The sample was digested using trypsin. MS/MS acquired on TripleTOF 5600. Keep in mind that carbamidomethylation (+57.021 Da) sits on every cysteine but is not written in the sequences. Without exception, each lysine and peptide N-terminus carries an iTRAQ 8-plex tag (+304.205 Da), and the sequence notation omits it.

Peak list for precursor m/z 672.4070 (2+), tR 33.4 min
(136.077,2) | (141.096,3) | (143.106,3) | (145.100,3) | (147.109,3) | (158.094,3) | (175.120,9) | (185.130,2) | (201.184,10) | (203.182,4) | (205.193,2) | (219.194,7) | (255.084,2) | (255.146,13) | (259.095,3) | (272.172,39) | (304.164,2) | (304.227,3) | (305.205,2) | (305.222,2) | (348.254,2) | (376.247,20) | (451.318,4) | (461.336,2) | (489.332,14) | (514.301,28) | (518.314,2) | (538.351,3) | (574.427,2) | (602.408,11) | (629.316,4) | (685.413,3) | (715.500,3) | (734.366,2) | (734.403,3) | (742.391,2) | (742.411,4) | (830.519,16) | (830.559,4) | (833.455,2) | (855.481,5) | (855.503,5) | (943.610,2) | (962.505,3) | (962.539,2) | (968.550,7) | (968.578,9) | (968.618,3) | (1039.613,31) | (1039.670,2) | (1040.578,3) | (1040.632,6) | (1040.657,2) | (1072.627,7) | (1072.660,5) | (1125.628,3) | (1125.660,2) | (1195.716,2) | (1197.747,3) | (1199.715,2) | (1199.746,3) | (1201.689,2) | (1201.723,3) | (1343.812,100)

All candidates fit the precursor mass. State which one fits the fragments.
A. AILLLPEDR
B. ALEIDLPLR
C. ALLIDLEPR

The answer is ALLIDLEPR, option C. Per candidate, the matched b and y ions number 9 for A, 5 for B and 14 for C.

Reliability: 0.99
What each peak is: 175.120 [y1]; 272.172 [y2]; 514.301 [y4]; 629.316 [y5]; 742.411 [y6]; 855.503 [y7]; 968.578 [y8]; 376.247 [b1]; 489.332 [b2]; 602.408 [b3]; 715.500 [b4]; 830.519 [b5]; 943.610 [b6]; 1072.660 [b7]; 158.094 [y1-NH3]; 255.146 [y2-NH3]; 348.254 [a1]; 461.336 [a2]; 574.427 [a3]; 1343.812 [p]